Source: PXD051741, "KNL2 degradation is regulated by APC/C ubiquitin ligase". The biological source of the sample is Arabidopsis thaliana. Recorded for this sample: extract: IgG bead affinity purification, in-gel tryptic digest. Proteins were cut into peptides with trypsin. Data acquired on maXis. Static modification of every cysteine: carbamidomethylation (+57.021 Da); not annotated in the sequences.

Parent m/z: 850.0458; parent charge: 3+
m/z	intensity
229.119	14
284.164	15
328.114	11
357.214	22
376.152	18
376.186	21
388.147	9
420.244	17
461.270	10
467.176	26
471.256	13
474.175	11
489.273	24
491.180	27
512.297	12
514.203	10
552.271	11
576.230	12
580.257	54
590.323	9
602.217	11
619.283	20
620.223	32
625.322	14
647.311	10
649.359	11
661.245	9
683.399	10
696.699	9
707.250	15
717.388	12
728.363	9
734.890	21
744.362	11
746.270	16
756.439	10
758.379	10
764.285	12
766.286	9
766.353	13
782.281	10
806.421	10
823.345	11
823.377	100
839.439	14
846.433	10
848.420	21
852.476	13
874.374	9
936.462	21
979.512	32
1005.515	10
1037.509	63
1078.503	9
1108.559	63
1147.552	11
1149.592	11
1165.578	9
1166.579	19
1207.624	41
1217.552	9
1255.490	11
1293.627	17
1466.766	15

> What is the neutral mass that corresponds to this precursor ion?
2547.116 Da [(m/z − 1.00728) × 3].

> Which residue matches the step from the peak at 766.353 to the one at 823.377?
A residue mass of 57.021, that of glycine (G), matches the observed gap of 57.024.

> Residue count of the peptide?
Residue count: 22.

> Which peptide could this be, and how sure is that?
[+42.0106]-SVM[+15.9949]DESGMFNVQQTIGSVLCCK (almost certain)

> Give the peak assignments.
229.119,b2
357.214,int. IGSV
376.152,b3
467.176,y3
471.256,int. QQTI
491.180,b4
580.257,y4
602.217,b5-H2O
620.223,b5
647.311,y11 2+
707.250,b6
746.270,b7-H2O
764.285,b7
766.353,y6
823.377,y7
936.462,y8
1037.509,y9
1147.552,y10-H2O
1165.578,y10
1255.490,b11
1293.627,y11
Likely co-fragmented peptide: EVFLVEMIDSISVSK [z=2] - b3 376.186, y4 420.244, b4 489.273, b7 848.420, y9 979.512, y10 1108.559, y11 1207.624